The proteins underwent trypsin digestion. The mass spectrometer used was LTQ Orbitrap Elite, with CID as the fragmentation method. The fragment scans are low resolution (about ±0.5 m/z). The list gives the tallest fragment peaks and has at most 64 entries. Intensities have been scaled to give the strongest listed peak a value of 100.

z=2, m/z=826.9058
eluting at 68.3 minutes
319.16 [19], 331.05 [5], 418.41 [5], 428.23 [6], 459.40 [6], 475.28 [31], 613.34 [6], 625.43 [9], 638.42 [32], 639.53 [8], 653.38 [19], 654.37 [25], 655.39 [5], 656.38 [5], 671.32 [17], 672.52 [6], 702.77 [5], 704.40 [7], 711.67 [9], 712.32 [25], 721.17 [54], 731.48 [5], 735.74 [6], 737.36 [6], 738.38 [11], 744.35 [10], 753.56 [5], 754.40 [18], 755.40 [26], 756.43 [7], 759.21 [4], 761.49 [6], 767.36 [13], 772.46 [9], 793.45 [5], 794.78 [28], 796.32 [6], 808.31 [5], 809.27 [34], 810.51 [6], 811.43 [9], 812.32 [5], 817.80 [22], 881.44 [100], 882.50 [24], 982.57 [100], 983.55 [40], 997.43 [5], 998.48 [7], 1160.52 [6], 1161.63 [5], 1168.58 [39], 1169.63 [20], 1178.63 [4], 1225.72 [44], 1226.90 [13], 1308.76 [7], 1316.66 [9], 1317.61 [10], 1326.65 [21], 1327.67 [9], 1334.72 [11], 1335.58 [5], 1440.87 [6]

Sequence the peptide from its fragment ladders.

The precursor's neutral mass is 1651.797 Da, given m/z 826.9058 and charge 2+.

y fragments, read from the C-terminus, starting with one water and one proton (19.018):
y(n) 319.16: +300.14 = tentatively H + Y, or N + W, order unknown
y(n) 418.41: +99.25 = V
y(n) 475.28: +56.87 = G
y(n) 638.42: +163.14 = Y
y(n) 767.36: +128.94 = E
y(n) 881.44: +114.08 = possibly N, or G + G
y(n) 982.57: +101.13 = T
y(n) 1168.58: +186.01 = W
y(n) 1225.72: +57.14 = G
y(n) 1326.65: +100.93 = T
Spacing between the final y ion and MH+: 326.15 = possibly Y + Y

b series, read from the N-terminus, beginning at a proton (1.007):
b(n) 428.23: +427.22 = a gap of unknown composition
b(n) 671.32: +243.09 = tentatively D + K/Q, or E + N, or G + W, or R + S, order unknown
b(n) 772.46: +101.14 = T
b(n) 1178.63: +406.17 = a gap of unknown composition
b(n) 1334.72: +156.09 = tentatively R, or G + V, order unknown
MH+ - H2O - last b ion: 300.07 = tentatively H + Y, or N + W, order unknown

That gives <326.15>TGWT<114.08>EYGV<300.14>; these steps do not settle the rest.

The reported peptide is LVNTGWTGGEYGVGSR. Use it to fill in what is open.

Gap 326.15 -> LVN (326.195)
Gap 114.08 -> GG (114.043)
Gap 300.14 -> GSR (300.155)
Total: 1651.795 Da calculated, 1651.797 Da from the precursor.

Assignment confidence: firm, 99%
Fragment assignments: 319.16 [y_3] | 418.41 [y_4] | 428.23 [b_4] | 475.28 [y_5] | 613.34 [y_12++] | 638.42 [y_6] | 639.53 [y_6 isotope] | 653.38 [b_6-H2O] | 654.37 [b_6-NH3] | 655.39 [b_6-NH3 isotope] | 671.32 [b_6] | 672.52 [b_6 isotope] | 721.17 [y_14++] | 744.35 [a_7] | 754.40 [b_7-H2O] | 755.40 [b_7-NH3] | 756.43 [b_7-NH3 isotope] | 761.49 [y_15-H2O++] | 767.36 [y_7] | 772.46 [b_7] | 811.43 [b_8-H2O] | 812.32 [b_8-H2O isotope] | 817.80 [precursor-H2O++] | 881.44 [y_9] | 882.50 [y_9 isotope] | 982.57 [y_10] | 983.55 [y_10 isotope] | 997.43 [b_10-H2O] | 998.48 [b_10-NH3] | 1160.52 [b_11-H2O] | 1168.58 [y_11] | 1169.63 [y_11 isotope] | 1178.63 [b_11] | 1225.72 [y_12] | 1226.90 [y_12 isotope] | 1308.76 [y_13-H2O] | 1316.66 [b_13-H2O] | 1317.61 [b_13-NH3] | 1326.65 [y_13] | 1327.67 [y_13 isotope] | 1334.72 [b_13] | 1335.58 [b_13 isotope]